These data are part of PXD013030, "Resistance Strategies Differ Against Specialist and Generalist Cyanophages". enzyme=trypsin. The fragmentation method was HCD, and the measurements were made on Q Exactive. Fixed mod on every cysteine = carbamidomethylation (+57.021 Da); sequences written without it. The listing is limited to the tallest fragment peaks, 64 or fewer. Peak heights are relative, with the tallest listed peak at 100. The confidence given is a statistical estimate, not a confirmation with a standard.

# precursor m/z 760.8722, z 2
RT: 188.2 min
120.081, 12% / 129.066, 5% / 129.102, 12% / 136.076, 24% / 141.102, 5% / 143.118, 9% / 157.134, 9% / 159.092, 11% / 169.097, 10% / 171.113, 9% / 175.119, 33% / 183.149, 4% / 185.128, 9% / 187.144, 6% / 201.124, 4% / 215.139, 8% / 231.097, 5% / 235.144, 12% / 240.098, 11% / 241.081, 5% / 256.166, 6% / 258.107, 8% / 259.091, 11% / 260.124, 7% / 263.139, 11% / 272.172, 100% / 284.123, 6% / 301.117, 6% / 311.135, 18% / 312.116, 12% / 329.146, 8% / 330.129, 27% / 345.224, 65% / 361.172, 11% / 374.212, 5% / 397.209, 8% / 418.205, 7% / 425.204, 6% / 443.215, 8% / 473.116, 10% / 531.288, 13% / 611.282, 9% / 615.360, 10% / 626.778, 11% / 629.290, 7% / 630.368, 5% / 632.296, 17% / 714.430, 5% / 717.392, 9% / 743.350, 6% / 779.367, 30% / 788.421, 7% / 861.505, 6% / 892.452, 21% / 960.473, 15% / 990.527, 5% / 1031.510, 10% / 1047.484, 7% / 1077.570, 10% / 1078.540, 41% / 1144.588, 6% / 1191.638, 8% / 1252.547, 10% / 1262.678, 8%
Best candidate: EEAIWLFGSTDPR
Chance of being right: 99%
Intensity explained: 46%; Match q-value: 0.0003; Observed mass: 1519.730 Da
Marked peaks: F immonium (120.08), int(AI-CO) (157.13), W immonium (159.09), y1 (175.12), int(AI) (185.13), a2 (231.10), b2-H2O (241.08), b2 (259.09), y2 (272.17), b3-H2O (312.12), b3 (330.13), b4-H2O (425.20), b4 (443.22), b5-H2O (611.28), b5 (629.29), y6 (632.30), y7 (779.37), y8 (892.45), y9 (1078.54), y10 (1191.64)